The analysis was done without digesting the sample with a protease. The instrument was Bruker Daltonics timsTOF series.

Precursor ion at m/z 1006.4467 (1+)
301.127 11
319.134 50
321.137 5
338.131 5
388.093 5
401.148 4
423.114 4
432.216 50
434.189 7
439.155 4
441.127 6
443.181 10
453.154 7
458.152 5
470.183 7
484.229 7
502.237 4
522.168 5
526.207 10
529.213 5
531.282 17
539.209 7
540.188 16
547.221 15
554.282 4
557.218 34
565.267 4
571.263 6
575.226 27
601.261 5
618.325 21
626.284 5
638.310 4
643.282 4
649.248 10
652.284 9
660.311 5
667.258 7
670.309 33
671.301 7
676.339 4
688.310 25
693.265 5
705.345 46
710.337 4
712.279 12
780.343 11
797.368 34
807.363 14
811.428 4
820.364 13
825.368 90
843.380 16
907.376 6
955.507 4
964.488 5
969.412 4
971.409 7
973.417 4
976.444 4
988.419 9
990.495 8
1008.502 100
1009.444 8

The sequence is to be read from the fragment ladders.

Neutral mass 1005.439 Da (precursor m/z 1006.4467, 1+).

Series: y; read from: C-terminus; start: water plus a proton (19.018):
y2 319.134: +300.116 = a gap, perhaps H + Y, or N + W
y3 432.216: +113.082 = L/I
y4 531.282: +99.066 = V
y5 618.325: +87.043 = S
y6 705.345: +87.020 = S
y7 820.364: +115.019 = D
Difference between MH+ and the last y ion: 186.08 = a gap, perhaps W, or A + D, or E + G, or S + V

b series (read from the N-terminus; start 1.007, a proton):
b? 575.226: +574.219 = residues left unassigned
b? 688.310: +113.084 = L/I
b? 825.368: +137.058 = H
Step from the final b ion to the whole peptide (MH+ - H2O): 163.07 = Y

That gives <186.08>DSSVLHY; these steps do not settle the rest. Any L could be I.

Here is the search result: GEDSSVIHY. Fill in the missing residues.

GE weighs 186.064, for the gap of 186.08.
The peptide's calculated mass is 1005.440 Da.

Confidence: near certain
Matched peaks:
825.368,b8
432.216,y3
319.134,y2
705.345,y6
557.218,b6-H2O
797.368,a8
670.309,b7-H2O
575.226,b6
688.310,b7
618.325,y5
531.282,y4
547.221,a6
807.363,b8-H2O
820.364,y7
301.127,y2-H2O
988.419,parent-H2O
671.301,b7-H2O 13C
660.311,a7
458.152,b5-H2O